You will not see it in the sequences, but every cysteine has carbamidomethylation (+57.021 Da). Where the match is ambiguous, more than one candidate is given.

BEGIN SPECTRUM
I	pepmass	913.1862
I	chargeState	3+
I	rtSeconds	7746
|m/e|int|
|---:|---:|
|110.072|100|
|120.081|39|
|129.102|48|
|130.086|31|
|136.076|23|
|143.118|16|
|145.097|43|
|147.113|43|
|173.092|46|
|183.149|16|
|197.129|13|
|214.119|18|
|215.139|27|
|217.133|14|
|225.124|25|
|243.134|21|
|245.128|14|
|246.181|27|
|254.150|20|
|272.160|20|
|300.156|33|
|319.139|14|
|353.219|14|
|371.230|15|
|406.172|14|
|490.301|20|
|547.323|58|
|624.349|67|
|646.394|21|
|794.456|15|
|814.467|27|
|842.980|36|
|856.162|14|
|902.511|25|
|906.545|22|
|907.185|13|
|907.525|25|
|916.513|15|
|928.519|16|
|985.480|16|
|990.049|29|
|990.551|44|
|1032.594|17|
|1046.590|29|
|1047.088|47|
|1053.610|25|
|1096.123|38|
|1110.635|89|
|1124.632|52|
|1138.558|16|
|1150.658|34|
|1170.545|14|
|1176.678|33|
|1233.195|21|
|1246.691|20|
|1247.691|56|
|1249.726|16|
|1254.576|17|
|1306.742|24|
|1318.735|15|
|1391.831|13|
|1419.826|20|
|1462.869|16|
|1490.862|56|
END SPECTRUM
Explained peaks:
imm(H): 110.072
y10: 1110.635
y11(2+): 624.349
y5: 547.323
y11: 1247.691
b15: 1490.862
b22(2+): 1124.632
y1-H2O: 129.102
b20(2+) iso1: 1047.088
b2: 173.092
b19(2+) iso1: 990.551
y1: 147.113
a2: 145.097
imm(F): 120.081
b21(2+): 1096.123
b17(2+): 842.980
b11: 1150.658
y22(2+): 1176.678
y1-NH3: 130.086
b19(2+): 990.049
b20(2+): 1046.590
b16(2+): 814.467
y2: 246.181
y9: 1053.610
prec-NH3(3+): 907.525
b13: 1306.742
y8: 906.545
y6: 646.394
y4: 490.301
b24(2+): 1246.691
b3: 272.160
b3-H2O: 254.150
b14: 1419.826
VN internal: 214.119
y18-NH3(2+): 928.519
a15: 1462.869
b12: 1249.726
y12: 1318.735
b18(2+): 916.513
y15(2+): 794.456
PF-CO internal: 217.133
PF internal: 245.128
prec-H2O(3+): 907.185
y3(2+): 197.129
a14: 1391.831
Peptide matches:
1. TAVNPLLRGVEVGLAHGFFLVGPFVK, probability 99%
Modified residues: none
Molecular formula: C131H205N33O31
Theoretical neutral mass: 2736.5479 Da
Mass error: -4.1 ppm
Explained intensity: 80%
Bond coverage: 18 of 25
Protein match: Photosystem I reaction center subunit XI, chloroplastic (PSAL, Q9SUI4)

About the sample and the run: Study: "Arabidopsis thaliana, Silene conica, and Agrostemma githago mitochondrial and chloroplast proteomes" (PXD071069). Digest: trypsin. MS/MS on Q Exactive HF, fragmentation by HCD.